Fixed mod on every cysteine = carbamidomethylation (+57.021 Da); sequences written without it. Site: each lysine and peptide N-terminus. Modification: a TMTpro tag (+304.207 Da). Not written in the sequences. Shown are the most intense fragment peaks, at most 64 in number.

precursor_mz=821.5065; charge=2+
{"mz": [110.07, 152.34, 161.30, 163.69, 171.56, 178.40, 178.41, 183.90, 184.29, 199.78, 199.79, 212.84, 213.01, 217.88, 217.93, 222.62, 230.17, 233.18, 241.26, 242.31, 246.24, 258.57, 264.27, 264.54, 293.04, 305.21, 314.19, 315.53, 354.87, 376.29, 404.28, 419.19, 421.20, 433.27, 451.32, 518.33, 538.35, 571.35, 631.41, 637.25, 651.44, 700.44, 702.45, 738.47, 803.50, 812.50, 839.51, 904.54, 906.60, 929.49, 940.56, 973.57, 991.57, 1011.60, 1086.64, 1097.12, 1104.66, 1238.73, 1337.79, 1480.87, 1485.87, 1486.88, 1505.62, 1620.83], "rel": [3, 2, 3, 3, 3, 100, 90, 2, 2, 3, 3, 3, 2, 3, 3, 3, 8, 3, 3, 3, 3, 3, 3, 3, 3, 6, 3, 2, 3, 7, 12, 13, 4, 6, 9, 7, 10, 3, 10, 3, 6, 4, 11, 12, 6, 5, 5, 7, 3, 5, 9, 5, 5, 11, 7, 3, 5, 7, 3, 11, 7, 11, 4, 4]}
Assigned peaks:
ion	m/z
y_1+	451.32
y_2+	538.35
y_3+	651.44
y_4+	738.47
y_5+	839.51
y_6+	940.56
y_7+	1011.60
y_9+	1238.73
b_1+	404.28
b_2+	518.33
b_3+	631.41
b_4+	702.45
b_5+	803.50
b_6+	904.54
b_7+	991.57
b_8+	1104.66
b_7-H2O+	973.57
b_8-H2O+	1086.64
a_1+	376.29
prec-H2O++	812.50
tag ion	305.21
Hits: {"VNLATTSISK": "99%"}
Mods: only the fixed ones; Molecular formula: C60[13C]14H130N14[15N]4O22; Error: +1.6 ppm; Intensity explained: 31%; From protein: Non-structural maintenance of chromosomes element 1 homolog (NSMCE1, Q8WV22); Specificity: one end was not made by the enzyme; Stretches of unproven order: none

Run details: Organism: Homo sapiens. Protease: trypsin. How were the spectra acquired? On Orbitrap Fusion Lumos, using HCD.